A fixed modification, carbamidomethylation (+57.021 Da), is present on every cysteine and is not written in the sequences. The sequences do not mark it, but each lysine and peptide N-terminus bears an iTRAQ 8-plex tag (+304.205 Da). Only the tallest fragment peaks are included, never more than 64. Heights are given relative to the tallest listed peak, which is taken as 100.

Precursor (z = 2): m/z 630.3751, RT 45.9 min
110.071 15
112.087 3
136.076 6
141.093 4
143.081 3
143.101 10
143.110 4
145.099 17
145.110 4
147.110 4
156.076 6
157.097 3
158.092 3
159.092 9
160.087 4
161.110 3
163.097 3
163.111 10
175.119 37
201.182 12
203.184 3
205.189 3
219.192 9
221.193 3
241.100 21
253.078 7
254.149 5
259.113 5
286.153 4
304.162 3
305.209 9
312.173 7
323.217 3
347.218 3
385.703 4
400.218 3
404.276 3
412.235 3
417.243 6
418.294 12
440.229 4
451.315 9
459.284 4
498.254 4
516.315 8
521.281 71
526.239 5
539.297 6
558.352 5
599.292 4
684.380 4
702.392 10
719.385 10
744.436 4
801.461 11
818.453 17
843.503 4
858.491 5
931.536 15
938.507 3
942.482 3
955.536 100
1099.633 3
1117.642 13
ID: PGVWVLER
P(correct): 99%
PTMs: only the fixed ones; Error: +1.3 ppm; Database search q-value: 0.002; Taxon: Penaeus vannamei
Peaks accounted for: 175.119 is y1 | 304.162 is y2 | 417.243 is y3 | 516.315 is y4 | 702.392 is y5 | 801.461 is y6 | 858.491 is y7 | 459.284 is b2 | 558.352 is b3 | 744.436 is b4 | 843.503 is b5 | 158.092 is y1-NH3 | 286.153 is y2-H2O | 400.218 is y3-NH3 | 684.380 is y5-H2O | 112.087 is R-NH3 immonium | 159.092 is W immonium

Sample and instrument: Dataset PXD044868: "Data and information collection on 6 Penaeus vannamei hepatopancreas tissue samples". The sample comes from Penaeus vannamei. Sample details: material: hepatopancreas; treatment: white spot syndrome virus infection; time: 12 h post infection. For digestion, trypsin was used. MS instrument: Q Exactive HF.